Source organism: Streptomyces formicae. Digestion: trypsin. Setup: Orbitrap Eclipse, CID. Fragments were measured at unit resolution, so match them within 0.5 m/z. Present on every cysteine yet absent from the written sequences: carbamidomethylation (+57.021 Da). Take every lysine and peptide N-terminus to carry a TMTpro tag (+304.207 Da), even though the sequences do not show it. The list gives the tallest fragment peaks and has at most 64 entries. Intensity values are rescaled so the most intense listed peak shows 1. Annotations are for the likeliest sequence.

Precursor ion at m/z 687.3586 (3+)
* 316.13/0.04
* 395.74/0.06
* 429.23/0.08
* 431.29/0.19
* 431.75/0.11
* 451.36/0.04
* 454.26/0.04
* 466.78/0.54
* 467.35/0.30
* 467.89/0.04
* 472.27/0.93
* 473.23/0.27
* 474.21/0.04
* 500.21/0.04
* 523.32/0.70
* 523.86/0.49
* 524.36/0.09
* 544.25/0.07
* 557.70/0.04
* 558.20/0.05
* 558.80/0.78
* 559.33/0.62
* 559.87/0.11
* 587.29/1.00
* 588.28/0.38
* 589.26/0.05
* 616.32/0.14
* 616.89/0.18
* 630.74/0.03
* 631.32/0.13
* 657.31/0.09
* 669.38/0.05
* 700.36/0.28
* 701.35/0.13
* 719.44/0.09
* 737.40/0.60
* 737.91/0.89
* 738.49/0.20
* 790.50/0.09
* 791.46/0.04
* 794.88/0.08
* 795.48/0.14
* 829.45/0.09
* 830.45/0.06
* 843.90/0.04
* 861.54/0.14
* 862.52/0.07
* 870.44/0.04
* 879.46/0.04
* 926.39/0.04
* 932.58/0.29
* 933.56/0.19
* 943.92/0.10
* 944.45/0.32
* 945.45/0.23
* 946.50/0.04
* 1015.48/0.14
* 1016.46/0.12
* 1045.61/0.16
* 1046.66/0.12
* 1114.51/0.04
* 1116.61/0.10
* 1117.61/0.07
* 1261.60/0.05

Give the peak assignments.
y4 (472.27) | y5 +D (587.29) | y6 +L (700.36) | y7 +E (829.45) | y8 +D (944.45) | y9 +A (1015.48) | b3 +DWL (719.44) | b4 +A (790.50) | b5 +A (861.54) | b5 2+ (431.29) | b6 +A (932.58) | b6 2+ (466.78) | b7 +L (1045.61) | b7 2+ (523.32) | b8 +A (1116.61) | b8 2+ (558.80) | b9 2+ +D (616.32) | b11 2+ +EL (737.40) | b12 2+ +D (794.88) | b15 2+ +PAE (943.92) | y4-H2O (454.26) | y8-H2O (926.39) | y4 M+1 (473.23) | y5 M+1 (588.28) | y6 M+1 (701.35) | b4 M+1 (791.46) | y7 M+1 (830.45) | b5 M+1 (862.52) | b6 M+1 (933.56) | y8 M+1 (945.45) | b7 M+1 (1046.66) | b8 M+1 (1117.61)

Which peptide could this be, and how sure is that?
  DWLAAALADELDPAER - almost certain, 99%

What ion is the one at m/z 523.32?
m/z 523.32 represents b7 2+, namely the first 7 residues (DWLAAAL), charge 2+.